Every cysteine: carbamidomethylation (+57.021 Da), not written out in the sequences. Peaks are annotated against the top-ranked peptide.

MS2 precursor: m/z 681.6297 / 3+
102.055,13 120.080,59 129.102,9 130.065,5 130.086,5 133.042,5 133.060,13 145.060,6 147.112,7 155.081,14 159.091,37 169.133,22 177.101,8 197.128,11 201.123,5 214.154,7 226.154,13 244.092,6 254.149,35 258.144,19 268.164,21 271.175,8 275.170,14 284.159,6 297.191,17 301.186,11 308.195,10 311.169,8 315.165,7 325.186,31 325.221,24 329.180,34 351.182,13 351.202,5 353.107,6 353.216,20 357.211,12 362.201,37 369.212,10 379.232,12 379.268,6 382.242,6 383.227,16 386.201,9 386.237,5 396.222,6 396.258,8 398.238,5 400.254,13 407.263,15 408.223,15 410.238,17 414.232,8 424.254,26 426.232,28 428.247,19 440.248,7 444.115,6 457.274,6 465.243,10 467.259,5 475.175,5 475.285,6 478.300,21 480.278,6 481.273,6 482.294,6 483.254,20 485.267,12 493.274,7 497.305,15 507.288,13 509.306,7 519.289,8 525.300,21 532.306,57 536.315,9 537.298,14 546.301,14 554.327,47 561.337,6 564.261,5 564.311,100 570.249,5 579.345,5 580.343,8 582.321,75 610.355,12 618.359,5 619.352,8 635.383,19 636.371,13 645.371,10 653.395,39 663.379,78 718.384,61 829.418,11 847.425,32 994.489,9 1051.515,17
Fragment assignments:
147.112 → y1
275.170 → y3
362.201 → y4
475.285 → y5
532.306 → y6
718.384 → y7
847.425 → y8
994.489 → y9
1051.515 → y10
145.060 → b2
475.175 → b5
129.102 → y1-H2O
130.086 → y1-NH3
201.123 → y2-NH3
258.144 → y3-NH3
457.274 → y5-H2O
351.182 → y7-NH3 2+
829.418 → y8-H2O
570.249 → b6-H2O
315.165 → internal NSI
329.180 → internal ISGA
102.055 → E immonium
120.080 → F immonium
133.042 → C(cam) immonium
159.091 → W immonium
Proposed sequence: GSENSIEDCGFEWGISGAK 99%
Mods: only the fixed ones | Monoisotopic mass: 2041.8687 Da | Mass error: -0.7 ppm | Explained intensity: 29% | Backbone bonds with an ion: 11 of 18 | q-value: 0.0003 | Neutral mass: 2041.867 Da | Order taken from the database: G1-S2, E3-S5, I6-C9, G17-A18

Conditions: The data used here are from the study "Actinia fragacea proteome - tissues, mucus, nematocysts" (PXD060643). The sample was sourced from Actinia fragacea. The protease here was trypsin. Data were collected on Q Exactive HF.